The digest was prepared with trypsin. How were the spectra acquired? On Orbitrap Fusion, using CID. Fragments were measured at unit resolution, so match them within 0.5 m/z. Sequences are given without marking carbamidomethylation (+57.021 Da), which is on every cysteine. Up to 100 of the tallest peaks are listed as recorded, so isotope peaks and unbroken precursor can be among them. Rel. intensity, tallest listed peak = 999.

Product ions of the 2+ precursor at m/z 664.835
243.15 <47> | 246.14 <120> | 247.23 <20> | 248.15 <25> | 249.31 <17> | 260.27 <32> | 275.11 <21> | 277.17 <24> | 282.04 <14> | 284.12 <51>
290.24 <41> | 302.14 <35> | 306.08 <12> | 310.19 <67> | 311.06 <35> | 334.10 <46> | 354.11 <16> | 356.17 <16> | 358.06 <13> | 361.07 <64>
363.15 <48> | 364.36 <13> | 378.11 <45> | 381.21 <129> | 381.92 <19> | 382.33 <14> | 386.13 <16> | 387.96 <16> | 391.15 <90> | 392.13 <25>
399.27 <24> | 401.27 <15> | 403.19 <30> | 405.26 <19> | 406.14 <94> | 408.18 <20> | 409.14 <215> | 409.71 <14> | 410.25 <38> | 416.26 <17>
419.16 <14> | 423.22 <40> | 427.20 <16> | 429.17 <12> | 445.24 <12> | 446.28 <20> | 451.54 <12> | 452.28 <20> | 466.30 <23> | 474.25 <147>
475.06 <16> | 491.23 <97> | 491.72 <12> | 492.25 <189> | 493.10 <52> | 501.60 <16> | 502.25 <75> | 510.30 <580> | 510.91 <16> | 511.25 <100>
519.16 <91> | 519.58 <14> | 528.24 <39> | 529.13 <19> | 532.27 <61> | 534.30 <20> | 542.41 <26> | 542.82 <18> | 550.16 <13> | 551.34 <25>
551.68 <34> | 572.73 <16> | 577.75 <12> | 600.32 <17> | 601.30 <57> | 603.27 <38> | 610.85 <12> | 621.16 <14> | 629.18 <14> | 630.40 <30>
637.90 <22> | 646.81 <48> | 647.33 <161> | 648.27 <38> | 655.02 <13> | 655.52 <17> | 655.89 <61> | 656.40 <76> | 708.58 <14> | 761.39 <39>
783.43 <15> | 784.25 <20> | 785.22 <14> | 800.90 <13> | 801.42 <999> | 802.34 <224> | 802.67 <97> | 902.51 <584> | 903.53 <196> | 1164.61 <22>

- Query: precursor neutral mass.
  1327.655 Da, found by subtracting 1.00728 from the m/z and multiplying the difference by 2.

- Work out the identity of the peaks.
  275.11 [y2] | 403.19 [y3] | 532.27 [y4] | 603.27 [y5] | 801.42 [y7] | 902.51 [y8] | 528.24 [b5] | 492.25 [y9-H2O^2+] | 310.19 [b3-H2O] | 409.14 [b4-H2O] | 510.30 [b5-H2O] | 1164.61 [b11-H2O] | 399.27 [a4] | 655.89 [precursor-H2O^2+] | 802.34 [y7 isotope] | 903.53 [y8 isotope]

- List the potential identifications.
  EPTVTPTAEQQK [confident]

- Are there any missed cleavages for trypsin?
  None.

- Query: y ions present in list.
  y2, y3, y4, y5, y7 and y8.

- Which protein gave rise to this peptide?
  EF-hand domain-containing protein (AB1Y20_002671, A0AB34J9Q4), residues 74 to 85.